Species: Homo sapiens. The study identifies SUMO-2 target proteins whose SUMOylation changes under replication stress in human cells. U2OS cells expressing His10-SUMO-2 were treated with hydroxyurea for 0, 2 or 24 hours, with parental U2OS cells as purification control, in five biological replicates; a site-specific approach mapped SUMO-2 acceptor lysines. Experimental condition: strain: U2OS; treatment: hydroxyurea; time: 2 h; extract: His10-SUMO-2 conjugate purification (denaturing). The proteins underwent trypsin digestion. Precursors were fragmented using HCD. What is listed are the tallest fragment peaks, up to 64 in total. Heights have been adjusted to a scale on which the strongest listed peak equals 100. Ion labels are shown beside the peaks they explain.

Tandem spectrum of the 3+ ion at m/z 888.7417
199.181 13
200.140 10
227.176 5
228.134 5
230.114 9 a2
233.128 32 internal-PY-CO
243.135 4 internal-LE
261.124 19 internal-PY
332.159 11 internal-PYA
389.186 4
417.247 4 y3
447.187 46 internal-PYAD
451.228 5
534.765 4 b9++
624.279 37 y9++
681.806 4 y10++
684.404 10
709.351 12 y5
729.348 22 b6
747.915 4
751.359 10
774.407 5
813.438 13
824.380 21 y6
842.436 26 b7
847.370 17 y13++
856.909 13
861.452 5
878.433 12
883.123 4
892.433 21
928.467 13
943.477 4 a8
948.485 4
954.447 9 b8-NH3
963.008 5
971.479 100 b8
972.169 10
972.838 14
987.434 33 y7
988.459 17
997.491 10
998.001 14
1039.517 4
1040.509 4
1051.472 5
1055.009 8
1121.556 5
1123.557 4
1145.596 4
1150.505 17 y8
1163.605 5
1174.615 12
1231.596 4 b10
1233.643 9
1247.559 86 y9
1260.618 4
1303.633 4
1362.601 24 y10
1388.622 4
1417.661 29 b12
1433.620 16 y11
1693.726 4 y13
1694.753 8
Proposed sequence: [Carbamyl]-DVRDTVLEPYADPYYDYEIER (prob. 99%)
Mods: carbamylation on the N-terminus
Chemical formula: C119H170N28O42
Theoretical neutral mass: 2663.2027 Da
Precursor mass error: +0.2 ppm
Cleavages seen: 12 of 20
From protein: Zinc finger CCCH domain-containing protein 18 (ZC3H18, Q86VM9)
Protein's organism: Homo sapiens
Precursor neutral mass: 2663.203 Da
Order not fixed by the main ion series: D1-V6, Y17-E18, I19-R21